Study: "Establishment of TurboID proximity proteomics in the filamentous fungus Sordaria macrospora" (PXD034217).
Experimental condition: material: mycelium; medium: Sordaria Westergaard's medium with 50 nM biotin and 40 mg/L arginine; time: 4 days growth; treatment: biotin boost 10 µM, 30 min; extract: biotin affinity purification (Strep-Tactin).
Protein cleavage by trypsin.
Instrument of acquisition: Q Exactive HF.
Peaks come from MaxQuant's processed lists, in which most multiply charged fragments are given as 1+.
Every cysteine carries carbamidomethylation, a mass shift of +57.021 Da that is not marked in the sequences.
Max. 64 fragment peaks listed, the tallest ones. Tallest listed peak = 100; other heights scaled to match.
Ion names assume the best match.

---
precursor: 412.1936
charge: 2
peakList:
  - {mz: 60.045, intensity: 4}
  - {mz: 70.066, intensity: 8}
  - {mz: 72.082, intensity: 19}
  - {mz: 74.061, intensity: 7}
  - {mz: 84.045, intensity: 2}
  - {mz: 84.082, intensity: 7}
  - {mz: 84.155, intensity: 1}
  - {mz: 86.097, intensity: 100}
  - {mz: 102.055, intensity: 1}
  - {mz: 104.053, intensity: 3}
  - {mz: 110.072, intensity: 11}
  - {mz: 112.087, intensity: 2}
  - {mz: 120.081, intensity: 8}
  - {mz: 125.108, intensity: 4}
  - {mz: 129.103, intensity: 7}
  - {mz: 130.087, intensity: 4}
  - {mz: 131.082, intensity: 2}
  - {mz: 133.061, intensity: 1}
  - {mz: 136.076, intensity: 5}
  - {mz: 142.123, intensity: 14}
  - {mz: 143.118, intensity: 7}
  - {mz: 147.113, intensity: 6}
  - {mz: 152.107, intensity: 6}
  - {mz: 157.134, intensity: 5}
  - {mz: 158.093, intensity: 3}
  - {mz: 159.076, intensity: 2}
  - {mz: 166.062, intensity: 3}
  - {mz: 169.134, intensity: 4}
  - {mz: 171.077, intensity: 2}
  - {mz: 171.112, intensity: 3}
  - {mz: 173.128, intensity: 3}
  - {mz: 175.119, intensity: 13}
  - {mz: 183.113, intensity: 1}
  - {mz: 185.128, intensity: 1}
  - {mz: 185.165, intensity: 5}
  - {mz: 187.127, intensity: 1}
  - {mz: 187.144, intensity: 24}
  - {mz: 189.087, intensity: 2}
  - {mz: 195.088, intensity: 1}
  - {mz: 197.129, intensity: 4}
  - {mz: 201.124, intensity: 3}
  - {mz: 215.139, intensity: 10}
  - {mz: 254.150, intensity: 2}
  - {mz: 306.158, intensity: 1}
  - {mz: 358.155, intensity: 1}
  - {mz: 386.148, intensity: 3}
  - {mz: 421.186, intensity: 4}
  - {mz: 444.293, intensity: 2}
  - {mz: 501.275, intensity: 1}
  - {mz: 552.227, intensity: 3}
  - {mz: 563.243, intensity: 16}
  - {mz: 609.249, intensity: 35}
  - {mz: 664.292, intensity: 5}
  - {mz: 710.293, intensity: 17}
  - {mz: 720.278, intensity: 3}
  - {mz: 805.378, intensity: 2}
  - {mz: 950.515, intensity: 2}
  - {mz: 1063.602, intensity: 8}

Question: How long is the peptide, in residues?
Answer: 7 residues.

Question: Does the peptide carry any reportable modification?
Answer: Yes, the peptide is modified: formylation on S5.

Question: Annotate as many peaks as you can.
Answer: 74.06 = imm. T; 86.10 = imm. L/I; 104.05 = imm. M; 112.09 = imm. R-NH3; 131.08 = int. TG-CO; 158.09 = y1-NH3; 159.08 = int. TG; 175.12 = y1; 187.14 = a2; 197.13 = b2-H2O; 215.14 = b2; 254.15 = b3-H2O; 306.16 = y2; 421.19 = y3; 552.23 = y4; 609.25 = y5; 710.29 = y6

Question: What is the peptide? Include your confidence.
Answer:
* LTGMS(fo)MR - 90%

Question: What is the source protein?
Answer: Glyceraldehyde-3-phosphate dehydrogenase (GPD, Q8WZN0), residues 227 to 233.

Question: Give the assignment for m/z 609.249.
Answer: The ion y5 accounts for m/z 609.249: the last 5 residues (GMSMR), charge 1+.